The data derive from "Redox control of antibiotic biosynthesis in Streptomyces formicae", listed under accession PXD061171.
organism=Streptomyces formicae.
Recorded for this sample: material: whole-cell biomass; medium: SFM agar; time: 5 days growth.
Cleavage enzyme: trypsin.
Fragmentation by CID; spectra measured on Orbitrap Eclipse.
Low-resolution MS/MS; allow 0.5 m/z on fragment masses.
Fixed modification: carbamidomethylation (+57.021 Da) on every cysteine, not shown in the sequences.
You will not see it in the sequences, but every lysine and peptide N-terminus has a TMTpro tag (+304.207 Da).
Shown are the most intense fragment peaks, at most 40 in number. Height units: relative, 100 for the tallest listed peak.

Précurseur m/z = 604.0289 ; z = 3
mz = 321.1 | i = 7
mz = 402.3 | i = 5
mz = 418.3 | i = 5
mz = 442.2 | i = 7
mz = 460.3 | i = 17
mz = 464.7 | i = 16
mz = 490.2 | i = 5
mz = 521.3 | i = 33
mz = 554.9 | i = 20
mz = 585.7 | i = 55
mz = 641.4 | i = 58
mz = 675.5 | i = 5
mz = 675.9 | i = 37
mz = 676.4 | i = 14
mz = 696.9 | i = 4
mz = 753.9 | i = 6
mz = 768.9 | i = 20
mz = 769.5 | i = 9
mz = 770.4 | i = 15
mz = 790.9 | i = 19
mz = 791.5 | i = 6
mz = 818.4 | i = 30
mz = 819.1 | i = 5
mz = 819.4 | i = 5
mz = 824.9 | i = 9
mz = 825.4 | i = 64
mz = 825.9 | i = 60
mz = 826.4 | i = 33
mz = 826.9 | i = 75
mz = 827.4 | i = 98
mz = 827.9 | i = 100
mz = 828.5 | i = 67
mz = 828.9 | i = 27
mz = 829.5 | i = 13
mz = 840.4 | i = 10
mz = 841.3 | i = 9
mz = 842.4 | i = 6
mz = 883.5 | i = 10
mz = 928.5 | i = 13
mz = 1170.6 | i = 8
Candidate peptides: {"LKEELEWVR": "90%"}
PTMs: only the fixed ones
Precursor mass error: +0.2 ppm
Bond coverage: 6 of 8
Protein's organism: Streptomyces formicae
Measured neutral mass: 1809.065 Da
Stretches of unproven order: K2-E3, L5-E6
Matched peaks: 460.3 (y(3)), 696.9 (y(8)++), 418.3 (b(1)), 490.2 (b(3)++), 554.9 (b(4)++), 675.9 (b(6)++), 768.9 (b(7)++), 818.4 (b(8)++), 442.2 (y(3)-H2O)